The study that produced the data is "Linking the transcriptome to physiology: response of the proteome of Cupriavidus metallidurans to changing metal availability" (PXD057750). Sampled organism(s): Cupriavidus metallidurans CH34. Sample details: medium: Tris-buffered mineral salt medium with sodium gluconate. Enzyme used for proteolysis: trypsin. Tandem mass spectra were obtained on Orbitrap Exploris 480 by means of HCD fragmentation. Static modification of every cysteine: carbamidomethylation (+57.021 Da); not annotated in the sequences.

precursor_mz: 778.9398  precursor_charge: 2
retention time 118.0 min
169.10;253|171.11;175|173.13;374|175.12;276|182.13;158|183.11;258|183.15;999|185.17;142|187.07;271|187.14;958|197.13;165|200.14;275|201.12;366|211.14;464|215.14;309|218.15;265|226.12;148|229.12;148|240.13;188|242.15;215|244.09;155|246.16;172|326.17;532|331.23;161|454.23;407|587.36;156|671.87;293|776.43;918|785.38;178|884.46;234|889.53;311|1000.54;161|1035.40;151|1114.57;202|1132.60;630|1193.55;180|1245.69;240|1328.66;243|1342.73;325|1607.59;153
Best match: TLPLDQISMVQLAK (very high, 99%)
PTMs: none | Molecular formula: C69H121N17O21S | Calculated mass: 1555.8644 Da | Mass error: +0.4 ppm | Intensity explained: 65% | Backbone bonds with an ion: 7 of 13 | Organism: Cupriavidus metallidurans | Neutral mass: 1555.865 Da | Residues the ladder does not order: T1-L2, D5-Q6, S8-Q11, A13-K14
Fragment ions: internal-LP-CO (183.15), a2 (187.14), b2-H2O (197.13), y2-H2O (200.14), y2-NH3 (201.12), internal-LP (211.14), b2 (215.14), y2 (218.15), internal-LD (229.12), internal-QI (242.15), internal-PLD (326.17), y3 (331.23), internal-PLDQ (454.23), y12++ (671.87), y7 (776.43), y8 (889.53), y10 (1132.60), y11 (1245.69), y12 (1342.73)